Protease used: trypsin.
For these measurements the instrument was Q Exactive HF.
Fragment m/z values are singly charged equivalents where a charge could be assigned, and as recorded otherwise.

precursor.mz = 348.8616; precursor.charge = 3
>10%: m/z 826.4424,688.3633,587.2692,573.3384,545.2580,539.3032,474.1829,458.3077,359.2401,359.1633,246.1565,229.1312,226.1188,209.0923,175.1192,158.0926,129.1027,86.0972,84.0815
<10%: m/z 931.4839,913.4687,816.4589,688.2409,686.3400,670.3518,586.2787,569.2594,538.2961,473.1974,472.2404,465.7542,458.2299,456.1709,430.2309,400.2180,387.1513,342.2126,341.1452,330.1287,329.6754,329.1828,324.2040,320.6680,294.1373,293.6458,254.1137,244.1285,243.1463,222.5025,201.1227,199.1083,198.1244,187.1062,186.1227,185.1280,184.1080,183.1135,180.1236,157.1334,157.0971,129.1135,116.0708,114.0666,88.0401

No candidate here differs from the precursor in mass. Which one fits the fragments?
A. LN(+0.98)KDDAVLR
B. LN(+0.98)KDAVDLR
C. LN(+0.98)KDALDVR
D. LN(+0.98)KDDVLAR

Candidate D.

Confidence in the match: 90%
Explained peaks: imm K-NH3 = 84.0815, imm L/I = 86.0972, imm D = 88.0401, imm R = 129.1135, internal LA-CO = 157.1334, y1-NH3 = 158.0926, y1 = 175.1192, y3(2+) = 180.1236, internal LA = 185.1280, a2 = 201.1227, y2-NH3 = 229.1312, internal N(+0.98)K = 244.1285, y2 = 246.1565, b5(2+) = 294.1373, internal DDV = 330.1287, y3-NH3 = 342.2126, y3 = 359.2401, b7(2+) = 400.2180, y4 = 458.3077, b4 = 472.2404, internal N(+0.98)KDD = 474.1829, b5-H2O = 569.2594, y5 = 573.3384, b5 = 587.2692, y6-H2O = 670.3518, b6 = 686.3400, y6 = 688.3633, y7 = 816.4589, y8-H2O = 913.4687, y8 = 931.4839